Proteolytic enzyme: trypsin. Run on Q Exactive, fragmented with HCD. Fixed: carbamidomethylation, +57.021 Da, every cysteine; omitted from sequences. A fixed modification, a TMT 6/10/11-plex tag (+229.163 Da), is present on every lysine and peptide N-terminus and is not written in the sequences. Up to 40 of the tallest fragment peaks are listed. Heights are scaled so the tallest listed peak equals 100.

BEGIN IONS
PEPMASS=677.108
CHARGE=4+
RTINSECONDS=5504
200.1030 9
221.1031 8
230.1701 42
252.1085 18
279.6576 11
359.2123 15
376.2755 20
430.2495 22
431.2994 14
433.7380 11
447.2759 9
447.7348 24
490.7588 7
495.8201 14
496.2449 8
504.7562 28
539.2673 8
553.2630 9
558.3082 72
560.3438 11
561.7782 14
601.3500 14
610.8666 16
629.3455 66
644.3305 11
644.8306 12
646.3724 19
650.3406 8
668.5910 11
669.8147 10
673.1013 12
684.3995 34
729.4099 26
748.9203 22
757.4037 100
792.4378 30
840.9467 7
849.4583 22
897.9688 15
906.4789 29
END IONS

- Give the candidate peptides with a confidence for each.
  EAQAQHNNSEFTEEQKK
Confidence: 0.99

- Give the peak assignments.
  - 757.4037: b5
- 558.3082: b3
- 629.3455: b4
- 230.1701: cleaved tag
- 684.3995: y7(2+)
- 792.4378: y9(2+)
- 906.4789: y11(2+)
- 504.7562: b7(2+)
- 729.4099: a5
- 447.7348: b6(2+)
- 430.2495: b2
- 748.9203: y8(2+)
- 849.4583: y10(2+)
- 376.2755: y1
- 252.1085: int(HN)
- 610.8666: y6(2+)
- 359.2123: b1
- 897.9688: y11-NH3(2+)
- 495.8201: y4(2+)
- 561.7782: b8(2+)
- 431.2994: y3(2+)
- 601.3500: a4
- 560.3438: y5(2+)
- 669.8147: b10(2+)
- 200.1030: int(AQ)
- 553.2630: b8-NH3(2+)
- 496.2449: b7-NH3(2+)
- 650.3406: y12(3+)
- 840.9467: y10-NH3(2+)

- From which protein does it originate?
  Axin interactor, dorsalization-associated protein (AIDA, Q96BJ3), residues 45 to 61.